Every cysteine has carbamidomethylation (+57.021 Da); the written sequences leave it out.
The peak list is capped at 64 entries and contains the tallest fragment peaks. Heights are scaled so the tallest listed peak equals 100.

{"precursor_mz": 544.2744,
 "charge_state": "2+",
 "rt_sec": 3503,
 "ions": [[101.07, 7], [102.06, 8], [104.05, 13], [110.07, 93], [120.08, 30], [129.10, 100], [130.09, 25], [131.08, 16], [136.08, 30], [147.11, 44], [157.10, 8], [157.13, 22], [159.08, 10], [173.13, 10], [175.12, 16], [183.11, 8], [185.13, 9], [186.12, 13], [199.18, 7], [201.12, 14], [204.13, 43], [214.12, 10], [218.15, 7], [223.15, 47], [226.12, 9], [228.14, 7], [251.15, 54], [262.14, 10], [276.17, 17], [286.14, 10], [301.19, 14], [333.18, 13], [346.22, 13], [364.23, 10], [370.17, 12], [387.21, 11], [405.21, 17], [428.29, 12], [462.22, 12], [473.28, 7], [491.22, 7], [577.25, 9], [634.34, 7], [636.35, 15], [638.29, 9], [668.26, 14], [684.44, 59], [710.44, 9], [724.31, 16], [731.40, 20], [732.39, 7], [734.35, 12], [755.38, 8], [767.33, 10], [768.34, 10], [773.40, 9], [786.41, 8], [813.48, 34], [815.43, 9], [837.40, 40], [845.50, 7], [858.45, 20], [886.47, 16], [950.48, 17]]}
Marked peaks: 147.11 -> y1; 262.14 -> y2; 333.18 -> y3; 462.22 -> y4; 577.25 -> y5; 724.31 -> y6; 837.40 -> y7; 950.48 -> y8; 251.15 -> b2; 364.23 -> b3; 755.38 -> b6; 129.10 -> y1-H2O; 130.09 -> y1-NH3; 346.22 -> b3-H2O; 223.15 -> a2; 102.06 -> imm(E); 110.07 -> imm(H); 120.08 -> imm(F)
Proposed peptide: HLIFDEADK
Reliability: very strong
Molecular formula: C49H74N12O16 | Precursor error: -0.3 ppm | Matched intensity: 46% | Bond coverage: 8 of 8 | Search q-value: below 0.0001 | Neutral mass: 1086.534 Da | Residues the ladder does not order: none

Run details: The proteins underwent trypsin digestion. Tandem mass spectra were obtained by HCD.